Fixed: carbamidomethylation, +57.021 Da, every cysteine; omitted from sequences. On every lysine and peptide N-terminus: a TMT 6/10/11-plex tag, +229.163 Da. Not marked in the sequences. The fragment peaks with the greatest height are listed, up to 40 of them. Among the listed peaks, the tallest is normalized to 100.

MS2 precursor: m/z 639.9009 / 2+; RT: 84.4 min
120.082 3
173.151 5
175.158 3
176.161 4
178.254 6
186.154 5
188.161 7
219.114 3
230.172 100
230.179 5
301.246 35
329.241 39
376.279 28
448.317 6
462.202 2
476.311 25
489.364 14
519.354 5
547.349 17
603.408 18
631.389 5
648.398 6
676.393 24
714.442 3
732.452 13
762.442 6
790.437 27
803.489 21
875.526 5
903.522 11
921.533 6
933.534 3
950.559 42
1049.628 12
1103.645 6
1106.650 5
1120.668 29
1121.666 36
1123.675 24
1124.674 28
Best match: VFAENLK (very high)
Elemental formula: C54[13C]8H101N11[15N]2O15 | Error: +9.6 ppm | Share of listed intensity explained: 72% | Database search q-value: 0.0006 | Protein match: RNA binding S1 domain protein (Dhaf_1388, B8G2C6) | Protein positions: 295-301 | Protein's organism: Desulfitobacterium hafniense | Measured neutral mass: 1277.787 Da
Fragment ions: 120.08: F immonium; 219.11: internal FA; 230.17: whole tag; 301.25: a1; 329.24: b1; 376.28: y1; 448.32: a2; 462.20: internal FAEN; 476.31: b2; 489.36: y2; 519.35: a3; 547.35: b3; 603.41: y3; 631.39: precursor-NH3 2+; 648.40: a4; 676.39: b4; 714.44: y4-H2O; 732.45: y4; 762.44: a5; 790.44: b5; 803.49: y5; 875.53: a6; 903.52: b6; 933.53: y6-NH3; 950.56: y6

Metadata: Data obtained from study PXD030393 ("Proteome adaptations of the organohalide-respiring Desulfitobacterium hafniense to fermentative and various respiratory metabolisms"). The sample was taken from Desulfitobacterium hafniense DCB-2. Sample conditions: strain: DCB-2; material: cells; extract: OFF-Gel peptide fraction; fraction: 06. Peptides were produced with trypsin as the protease. Mass spectrometer Orbitrap Fusion Lumos, fragmentation HCD.